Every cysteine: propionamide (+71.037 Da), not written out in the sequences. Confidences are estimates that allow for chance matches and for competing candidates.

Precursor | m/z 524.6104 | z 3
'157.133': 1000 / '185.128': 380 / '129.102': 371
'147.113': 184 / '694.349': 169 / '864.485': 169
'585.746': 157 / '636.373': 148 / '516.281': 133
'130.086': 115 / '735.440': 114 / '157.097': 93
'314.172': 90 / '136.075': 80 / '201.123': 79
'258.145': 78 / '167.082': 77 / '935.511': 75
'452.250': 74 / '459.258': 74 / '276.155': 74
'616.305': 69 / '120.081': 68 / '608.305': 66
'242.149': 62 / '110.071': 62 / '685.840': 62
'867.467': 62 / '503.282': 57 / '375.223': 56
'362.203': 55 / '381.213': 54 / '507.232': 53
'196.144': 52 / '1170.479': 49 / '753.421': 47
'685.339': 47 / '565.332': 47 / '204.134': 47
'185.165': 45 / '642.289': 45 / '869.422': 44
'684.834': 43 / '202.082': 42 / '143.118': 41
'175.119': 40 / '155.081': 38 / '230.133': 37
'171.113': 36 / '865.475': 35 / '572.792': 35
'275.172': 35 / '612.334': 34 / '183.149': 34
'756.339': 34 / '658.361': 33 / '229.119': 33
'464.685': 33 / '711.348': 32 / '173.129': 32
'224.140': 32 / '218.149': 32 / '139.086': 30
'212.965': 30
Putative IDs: not identified
Precursor neutral mass: 1570.809 Da

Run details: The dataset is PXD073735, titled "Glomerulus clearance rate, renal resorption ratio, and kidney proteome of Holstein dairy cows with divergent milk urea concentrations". Sample species: Bos taurus. Enzyme used for proteolysis: trypsin. Instrument used: Q Exactive HF.